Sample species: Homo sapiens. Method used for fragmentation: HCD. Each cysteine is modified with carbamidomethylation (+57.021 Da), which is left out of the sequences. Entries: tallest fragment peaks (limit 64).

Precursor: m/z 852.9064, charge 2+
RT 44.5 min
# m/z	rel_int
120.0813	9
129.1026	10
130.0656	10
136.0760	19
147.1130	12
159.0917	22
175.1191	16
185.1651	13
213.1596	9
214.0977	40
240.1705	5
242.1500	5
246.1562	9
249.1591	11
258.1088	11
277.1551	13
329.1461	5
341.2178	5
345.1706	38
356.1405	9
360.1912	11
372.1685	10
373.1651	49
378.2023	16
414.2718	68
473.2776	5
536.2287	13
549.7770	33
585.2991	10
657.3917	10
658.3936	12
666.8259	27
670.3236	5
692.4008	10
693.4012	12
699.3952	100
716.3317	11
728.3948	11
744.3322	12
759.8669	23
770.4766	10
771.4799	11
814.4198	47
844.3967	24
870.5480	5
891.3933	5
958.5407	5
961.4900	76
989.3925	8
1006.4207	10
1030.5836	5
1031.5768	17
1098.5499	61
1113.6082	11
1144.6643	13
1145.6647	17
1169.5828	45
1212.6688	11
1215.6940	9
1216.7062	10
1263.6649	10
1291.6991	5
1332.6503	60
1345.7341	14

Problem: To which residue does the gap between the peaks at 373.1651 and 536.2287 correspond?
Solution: Gap 163.0636: tyrosine (Y), residue mass 163.0633.

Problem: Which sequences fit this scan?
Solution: WWYAHFDGPWIAR
Reliability: 99%

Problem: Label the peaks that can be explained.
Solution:
mz,ion
120.0813,immonium F
136.0760,immonium Y
159.0917,immonium W
175.1191,y1
246.1562,y2
345.1706,a2
372.1685,internal-YAH
373.1651,b2
536.2287,b3
549.7770,y9^2
585.2991,y10^2
666.8259,y11^2
699.3952,y6
716.3317,a5
744.3322,b5
759.8669,y12^2
814.4198,y7
844.3967,precursor-NH3^2
891.3933,b6
961.4900,y8
1006.4207,b7
1098.5499,y9
1169.5828,y10
1332.6503,y11

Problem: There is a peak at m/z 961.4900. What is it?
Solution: Identity of m/z 961.4900: y8 - the last 8 residues (FDGPWIAR), charge 1+.